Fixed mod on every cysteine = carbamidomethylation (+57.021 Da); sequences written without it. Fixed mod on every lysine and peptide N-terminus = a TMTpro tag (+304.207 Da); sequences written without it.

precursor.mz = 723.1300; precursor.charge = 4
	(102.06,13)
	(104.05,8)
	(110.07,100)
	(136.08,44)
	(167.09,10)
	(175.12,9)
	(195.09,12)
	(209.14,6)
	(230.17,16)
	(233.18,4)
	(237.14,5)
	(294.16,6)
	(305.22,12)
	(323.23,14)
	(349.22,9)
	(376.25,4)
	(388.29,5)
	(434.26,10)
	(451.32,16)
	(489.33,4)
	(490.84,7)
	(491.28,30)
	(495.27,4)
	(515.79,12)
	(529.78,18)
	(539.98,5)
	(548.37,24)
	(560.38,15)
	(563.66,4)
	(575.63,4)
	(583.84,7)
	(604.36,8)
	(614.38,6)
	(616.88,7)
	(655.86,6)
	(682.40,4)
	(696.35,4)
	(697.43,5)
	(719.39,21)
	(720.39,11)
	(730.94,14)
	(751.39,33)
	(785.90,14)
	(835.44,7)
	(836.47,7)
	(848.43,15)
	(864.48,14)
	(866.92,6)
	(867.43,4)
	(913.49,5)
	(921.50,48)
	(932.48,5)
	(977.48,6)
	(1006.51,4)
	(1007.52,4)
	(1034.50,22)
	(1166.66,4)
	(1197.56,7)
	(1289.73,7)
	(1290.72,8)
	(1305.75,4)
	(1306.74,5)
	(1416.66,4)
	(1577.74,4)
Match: GELDEEGYMTPMHDKPK
Reliability: almost certain
PTMs: only the fixed ones; Molecular formula: C108[13C]21H204N24[15N]6O39S2; Error: +1.3 ppm; From protein: Receptor tyrosine-protein kinase erbB-4 (Erbb4, Q61527); Residues: 1143-1159
Assignments: imm. E at 102.06 | imm. M at 104.05 | imm. H at 110.07 | imm. Y at 136.08 | tag ion at 305.22 | y1 at 451.32 | y3++ at 490.84 | b2 at 491.28 | y2 at 548.37 | b3 at 604.36 | y5++ at 616.88 | y6++ at 682.40 | b4 at 719.39 | y7++ at 730.94 | b5 at 848.43 | internal PMHDK at 913.49 | b6 at 977.48 | a7 at 1006.51 | a7 iso1 at 1007.52 | b7 at 1034.50 | b8 at 1197.56

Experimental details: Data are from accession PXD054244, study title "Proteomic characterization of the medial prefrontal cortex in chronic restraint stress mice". Sample species: Mus musculus. Proteolytic enzyme: trypsin. The spectra were recorded on Orbitrap Fusion Lumos.